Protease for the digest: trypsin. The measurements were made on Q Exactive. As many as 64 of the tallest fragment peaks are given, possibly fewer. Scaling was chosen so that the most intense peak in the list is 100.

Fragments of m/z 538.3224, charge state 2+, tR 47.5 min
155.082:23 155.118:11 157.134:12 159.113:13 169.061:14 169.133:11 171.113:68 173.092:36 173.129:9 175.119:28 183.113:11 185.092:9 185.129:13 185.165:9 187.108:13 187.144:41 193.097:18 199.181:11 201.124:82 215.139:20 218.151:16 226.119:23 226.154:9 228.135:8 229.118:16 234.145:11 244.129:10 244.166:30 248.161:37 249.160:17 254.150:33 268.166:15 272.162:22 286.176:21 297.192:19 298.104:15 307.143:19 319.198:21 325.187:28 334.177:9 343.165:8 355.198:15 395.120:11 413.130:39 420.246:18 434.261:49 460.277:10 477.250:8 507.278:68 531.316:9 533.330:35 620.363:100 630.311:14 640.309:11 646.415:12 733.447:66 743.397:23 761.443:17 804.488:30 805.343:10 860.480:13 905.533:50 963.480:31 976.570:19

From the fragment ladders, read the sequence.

The precursor sits at m/z 538.3224 with charge 2+, so the neutral mass is 1074.630 Da.

Stepping through the y ions from the C-terminus, beginning from water plus a proton (19.018):
y2 218.151: +199.133 = perhaps A + K (order unknown)
y3 319.198: +101.047 = T
y4 420.246: +101.048 = T
y5 507.278: +87.032 = S
y6 620.363: +113.085 = L/I
y7 733.447: +113.084 = L/I
y8 804.488: +71.041 = A
y9 905.533: +101.045 = T
y10 976.570: +71.037 = A
Between the last y ion and the whole peptide (MH+): 99.07 = V

Start at 1.007 (a proton) and follow the b series from the N-terminus:
b2 171.113: +170.106 = perhaps A + V, or G + L/I (order unknown)
b3 272.162: +101.049 = T

From these steps alone: VATALLSTT[199.133]. Mass does not tell L from I, so L stands for either.

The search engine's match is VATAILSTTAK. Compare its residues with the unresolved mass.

199.133 = AK (calculated 199.132)
Its calculated mass is 1074.628 Da, and the precursor gives 1074.630.

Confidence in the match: 99%
Fragment assignments: 155.082 (internal AT-H2O) | 157.134 (internal AI-CO) | 171.113 (b_2) | 173.092 (internal AT) | 185.129 (internal AI) | 201.124 (y_2-NH3) | 218.151 (y_2) | 226.119 (internal ATA-H2O) | 244.129 (internal ATA) | 244.166 (a_3) | 254.150 (b_3-H2O) | 268.166 (internal TAI-H2O) | 272.162 (b_3) | 286.176 (internal TAI) | 319.198 (y_3) | 325.187 (b_4-H2O) | 420.246 (y_4) | 507.278 (y_5) | 620.363 (y_6) | 733.447 (y_7) | 804.488 (y_8) | 905.533 (y_9) | 976.570 (y_10)